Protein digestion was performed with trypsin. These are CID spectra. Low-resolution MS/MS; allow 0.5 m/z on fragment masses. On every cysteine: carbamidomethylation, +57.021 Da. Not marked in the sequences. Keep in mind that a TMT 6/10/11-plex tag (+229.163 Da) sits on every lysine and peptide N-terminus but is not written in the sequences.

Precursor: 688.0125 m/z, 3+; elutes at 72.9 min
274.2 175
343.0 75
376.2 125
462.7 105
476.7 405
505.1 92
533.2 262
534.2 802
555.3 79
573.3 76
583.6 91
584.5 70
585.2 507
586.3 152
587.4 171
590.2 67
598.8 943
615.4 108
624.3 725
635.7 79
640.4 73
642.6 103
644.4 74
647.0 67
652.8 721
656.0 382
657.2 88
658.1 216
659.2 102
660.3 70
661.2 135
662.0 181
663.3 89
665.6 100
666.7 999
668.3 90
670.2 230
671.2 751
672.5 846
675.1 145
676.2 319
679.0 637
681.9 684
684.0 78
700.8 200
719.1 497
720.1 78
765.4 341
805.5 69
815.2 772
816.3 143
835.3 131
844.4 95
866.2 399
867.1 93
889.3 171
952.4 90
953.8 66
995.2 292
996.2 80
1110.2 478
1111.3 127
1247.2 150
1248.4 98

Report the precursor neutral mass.
Computed: 2061.016 Da. Method: (m/z − 1.00728) × 3.

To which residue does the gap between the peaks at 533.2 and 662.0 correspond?
It works out to 128.8, which fits glutamate (E) (residue mass 129.0).

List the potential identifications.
{"LGGQVMHDEFGEGTVTR": "99%"}

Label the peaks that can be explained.
m/z 533.2: y5
m/z 662.0: y6
m/z 719.1: y7
m/z 866.2: y8
m/z 995.2: y9
m/z 1110.2: y10
m/z 1247.2: y11
m/z 624.3: y11++
m/z 343.0: b1
m/z 585.2: b4
m/z 684.0: b5
m/z 815.2: b6
m/z 952.4: b7
m/z 476.7: b7++
m/z 534.2: b8++
m/z 598.8: b9++
m/z 672.5: b10++
m/z 700.8: b11++
m/z 765.4: b12++
m/z 844.4: b14++
m/z 663.3: b10-H2O++
m/z 835.3: b14-H2O++
m/z 681.9: parent-H2O+++
m/z 586.3: b4 iso1
m/z 720.1: y7 iso1
m/z 816.3: b6 iso1
m/z 867.1: y8 iso1
m/z 996.2: y9 iso1
m/z 1111.3: y10 iso1
m/z 1248.4: y11 iso1

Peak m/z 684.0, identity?
The peak at m/z 684.0 comes from b5, that is, the first 5 residues (LGGQV), charge 1+.

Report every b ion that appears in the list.
b1, b4, b5, b6, b7, b8, b9, b10, b11, b12 and b14.

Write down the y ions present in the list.
y5, y6, y7, y8, y9, y10 and y11.

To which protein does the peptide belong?
E3 ubiquitin-protein ligase HERC2 (Herc2, Q4U2R1), residues 2220 to 2236 (other genes whose proteins hold it: 1).